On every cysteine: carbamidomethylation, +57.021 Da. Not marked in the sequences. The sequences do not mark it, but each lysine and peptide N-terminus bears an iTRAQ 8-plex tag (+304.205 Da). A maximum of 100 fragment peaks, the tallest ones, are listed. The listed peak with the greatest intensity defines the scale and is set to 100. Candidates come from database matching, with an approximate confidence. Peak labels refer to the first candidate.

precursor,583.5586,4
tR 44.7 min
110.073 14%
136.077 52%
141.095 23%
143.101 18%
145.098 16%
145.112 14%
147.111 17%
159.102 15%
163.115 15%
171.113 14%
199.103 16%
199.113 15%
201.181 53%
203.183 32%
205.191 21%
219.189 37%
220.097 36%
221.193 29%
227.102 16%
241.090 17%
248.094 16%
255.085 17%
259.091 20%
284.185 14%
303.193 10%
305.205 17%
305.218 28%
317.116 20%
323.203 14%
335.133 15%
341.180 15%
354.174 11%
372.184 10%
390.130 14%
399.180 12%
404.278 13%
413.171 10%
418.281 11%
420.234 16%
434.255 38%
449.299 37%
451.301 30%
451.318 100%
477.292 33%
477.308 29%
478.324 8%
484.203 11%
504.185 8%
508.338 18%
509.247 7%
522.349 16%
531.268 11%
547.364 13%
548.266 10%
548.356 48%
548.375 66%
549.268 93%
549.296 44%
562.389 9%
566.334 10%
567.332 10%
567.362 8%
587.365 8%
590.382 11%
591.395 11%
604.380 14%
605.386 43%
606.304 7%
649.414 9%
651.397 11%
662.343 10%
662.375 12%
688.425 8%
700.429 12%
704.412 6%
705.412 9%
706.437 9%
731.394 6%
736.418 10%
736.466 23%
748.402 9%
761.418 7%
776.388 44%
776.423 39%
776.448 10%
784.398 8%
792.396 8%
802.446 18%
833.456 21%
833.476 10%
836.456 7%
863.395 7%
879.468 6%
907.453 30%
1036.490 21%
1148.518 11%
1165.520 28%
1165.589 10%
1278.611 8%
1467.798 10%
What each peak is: y1 = 451.32, y2 = 548.38, y3 = 649.41, b1 = 434.26, b3 = 662.38, b4 = 776.42, b5 = 907.45, b6 = 1036.49, b7 = 1165.52, b8 = 1278.61, b2-H2O = 531.27, b7-NH3 = 1148.52
Possible sequences:
* EDLNMEEIFGLSTPK | 99%
PTMs: only the fixed ones
Monoisotopic mass: 2330.2289 Da
Error: -10.1 ppm
Cleavages seen: 10 of 14
Measured neutral mass: 2330.205 Da
Order taken from the database: D2-L3, F9-S12

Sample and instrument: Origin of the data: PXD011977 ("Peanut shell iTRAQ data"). Source organism: Arachis hypogaea. Conditions of this sample: run type: fraction series; material: shell; extract: high-pH reversed-phase peptide fraction; itraq channels: mixed treatment conditions. Digestion was done with trypsin. Analysis was carried out on TripleTOF 5600.